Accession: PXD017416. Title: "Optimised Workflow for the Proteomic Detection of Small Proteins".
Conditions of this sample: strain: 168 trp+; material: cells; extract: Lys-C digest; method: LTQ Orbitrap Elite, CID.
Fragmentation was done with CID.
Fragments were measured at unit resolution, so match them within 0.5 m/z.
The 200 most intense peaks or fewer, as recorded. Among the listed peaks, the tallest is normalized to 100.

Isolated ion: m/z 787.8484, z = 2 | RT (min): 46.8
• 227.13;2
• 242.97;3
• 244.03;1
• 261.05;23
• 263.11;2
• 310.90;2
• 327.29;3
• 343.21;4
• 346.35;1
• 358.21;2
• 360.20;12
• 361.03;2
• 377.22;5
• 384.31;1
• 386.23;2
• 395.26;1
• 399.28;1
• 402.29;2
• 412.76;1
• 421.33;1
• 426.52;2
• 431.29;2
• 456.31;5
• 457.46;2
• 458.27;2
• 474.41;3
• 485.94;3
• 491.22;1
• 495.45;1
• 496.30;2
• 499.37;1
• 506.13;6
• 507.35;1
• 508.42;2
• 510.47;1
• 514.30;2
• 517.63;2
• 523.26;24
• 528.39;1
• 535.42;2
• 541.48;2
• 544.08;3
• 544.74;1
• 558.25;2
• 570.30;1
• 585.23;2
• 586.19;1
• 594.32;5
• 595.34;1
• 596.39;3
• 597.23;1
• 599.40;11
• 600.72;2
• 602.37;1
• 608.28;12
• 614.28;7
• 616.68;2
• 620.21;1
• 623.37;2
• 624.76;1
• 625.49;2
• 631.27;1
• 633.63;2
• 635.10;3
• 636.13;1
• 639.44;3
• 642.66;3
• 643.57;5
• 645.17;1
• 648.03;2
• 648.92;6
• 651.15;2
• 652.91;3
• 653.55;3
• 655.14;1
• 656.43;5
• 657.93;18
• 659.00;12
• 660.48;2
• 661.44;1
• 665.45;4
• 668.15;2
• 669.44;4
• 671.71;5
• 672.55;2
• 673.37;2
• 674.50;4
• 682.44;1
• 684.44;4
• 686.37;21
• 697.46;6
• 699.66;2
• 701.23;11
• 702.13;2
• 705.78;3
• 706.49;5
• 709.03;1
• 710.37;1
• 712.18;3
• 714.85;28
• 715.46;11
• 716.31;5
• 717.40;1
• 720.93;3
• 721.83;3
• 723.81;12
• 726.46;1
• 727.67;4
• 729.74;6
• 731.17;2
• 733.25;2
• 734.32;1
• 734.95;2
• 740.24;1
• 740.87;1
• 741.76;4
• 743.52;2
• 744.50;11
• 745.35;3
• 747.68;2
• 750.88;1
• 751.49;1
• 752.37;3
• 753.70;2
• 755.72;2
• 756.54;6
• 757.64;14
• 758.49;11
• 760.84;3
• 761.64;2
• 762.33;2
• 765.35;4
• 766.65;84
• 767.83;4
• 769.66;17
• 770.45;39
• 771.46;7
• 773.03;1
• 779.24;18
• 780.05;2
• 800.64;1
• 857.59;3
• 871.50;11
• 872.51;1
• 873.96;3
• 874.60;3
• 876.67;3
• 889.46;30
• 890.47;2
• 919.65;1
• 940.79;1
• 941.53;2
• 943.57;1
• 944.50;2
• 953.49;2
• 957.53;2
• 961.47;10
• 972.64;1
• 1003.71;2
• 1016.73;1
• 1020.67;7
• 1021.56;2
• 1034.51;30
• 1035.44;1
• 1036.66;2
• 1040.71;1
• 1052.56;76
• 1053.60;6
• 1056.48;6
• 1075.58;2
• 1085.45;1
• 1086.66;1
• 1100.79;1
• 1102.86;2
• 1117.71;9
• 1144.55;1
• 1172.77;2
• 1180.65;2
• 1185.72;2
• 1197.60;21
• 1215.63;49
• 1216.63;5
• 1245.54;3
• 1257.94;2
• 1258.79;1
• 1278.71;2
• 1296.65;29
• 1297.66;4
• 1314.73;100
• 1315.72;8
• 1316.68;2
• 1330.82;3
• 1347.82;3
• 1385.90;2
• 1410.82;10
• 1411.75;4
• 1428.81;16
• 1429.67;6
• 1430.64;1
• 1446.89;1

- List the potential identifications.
  EEAQRSGMYYVNQ
Confidence: 99%

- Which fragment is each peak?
  - 1314.73: b11
- 1052.56: b9
- 1215.63: b10
- 1034.51: b9-H2O
- 889.46: b8
- 1296.65: b11-H2O
- 523.26: y4
- 261.05: y2
- 1197.60: b10-H2O
- 686.37: y5
- 657.93: b11++
- 779.24: p-H2O++
- 1428.81: b12
- 608.28: b10++
- 360.20: y3
- 723.81: y12++
- 701.23: b6
- 871.50: b8-H2O
- 1410.82: b12-H2O
- 961.47: y8
- 1117.71: y9
- 1315.72: b11 M+1
- 614.28: b5
- 1053.60: b9 M+1
- 1429.67: b12 M+1
- 1216.63: b10 M+1
- 343.21: y3-NH3
- 669.44: y5-NH3
- 684.44: b6-NH3
- 1245.54: y10
- 596.39: b5-H2O
- 702.13: b6 M+1
- 944.50: y8-NH3
- 361.03: y3 M+1
- 890.47: b8 M+1

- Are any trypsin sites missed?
  1 missed: after R5.

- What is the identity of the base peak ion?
  m/z 1314.73 represents b11, namely the first 11 residues (EEAQRSGMYYV), charge 1+.

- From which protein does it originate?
  Small ribosomal subunit protein uS2 (rpsB, P21464), residues 82 to 94.